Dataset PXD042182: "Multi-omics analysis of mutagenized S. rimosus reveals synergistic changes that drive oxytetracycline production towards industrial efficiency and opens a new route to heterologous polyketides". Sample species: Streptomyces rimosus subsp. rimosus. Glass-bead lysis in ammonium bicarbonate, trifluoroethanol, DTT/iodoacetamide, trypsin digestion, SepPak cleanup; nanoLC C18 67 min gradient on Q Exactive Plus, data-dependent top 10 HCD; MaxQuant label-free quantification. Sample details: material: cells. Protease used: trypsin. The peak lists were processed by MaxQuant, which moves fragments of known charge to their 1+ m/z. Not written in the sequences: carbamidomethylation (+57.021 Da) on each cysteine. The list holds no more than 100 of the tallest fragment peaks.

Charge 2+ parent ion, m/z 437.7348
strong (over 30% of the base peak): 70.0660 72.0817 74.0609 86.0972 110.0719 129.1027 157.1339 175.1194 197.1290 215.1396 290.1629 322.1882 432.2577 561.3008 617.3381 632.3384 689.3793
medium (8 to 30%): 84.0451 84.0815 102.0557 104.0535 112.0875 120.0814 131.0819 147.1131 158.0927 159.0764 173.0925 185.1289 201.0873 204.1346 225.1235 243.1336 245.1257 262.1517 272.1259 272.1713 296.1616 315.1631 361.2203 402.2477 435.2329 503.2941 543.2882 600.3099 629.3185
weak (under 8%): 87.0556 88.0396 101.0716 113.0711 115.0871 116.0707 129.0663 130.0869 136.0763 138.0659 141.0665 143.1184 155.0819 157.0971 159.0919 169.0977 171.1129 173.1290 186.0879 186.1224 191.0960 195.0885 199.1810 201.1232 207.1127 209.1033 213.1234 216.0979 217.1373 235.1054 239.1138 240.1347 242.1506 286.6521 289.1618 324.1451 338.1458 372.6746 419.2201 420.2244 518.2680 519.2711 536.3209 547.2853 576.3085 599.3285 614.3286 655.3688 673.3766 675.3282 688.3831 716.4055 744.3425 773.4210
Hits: {"ELAEAVSR": 0.99}
Molecular formula: C36H63N11O14
Intensity explained: 42%
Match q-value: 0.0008
Measured neutral mass: 873.455 Da
Peak labels: {"y1": 175.1194, "y2": 262.1517, "y3": 361.2203, "y4": 432.2577, "y5": 561.3008, "y6": 632.3384, "b2": 243.1336, "y1-NH3": 158.0927, "y2-NH3": 245.1257, "y5-H2O": 543.2882, "y6-H2O": 614.3286, "b2-H2O": 225.1235, "b3-H2O": 296.1616, "a1": 102.0557, "a2": 215.1396, "internal-AEA": 272.1259, "imm(V)": 72.0817, "imm(E-H2O)": 84.0451, "imm(L/I)": 86.0972, "imm(R-NH3)": 112.0875}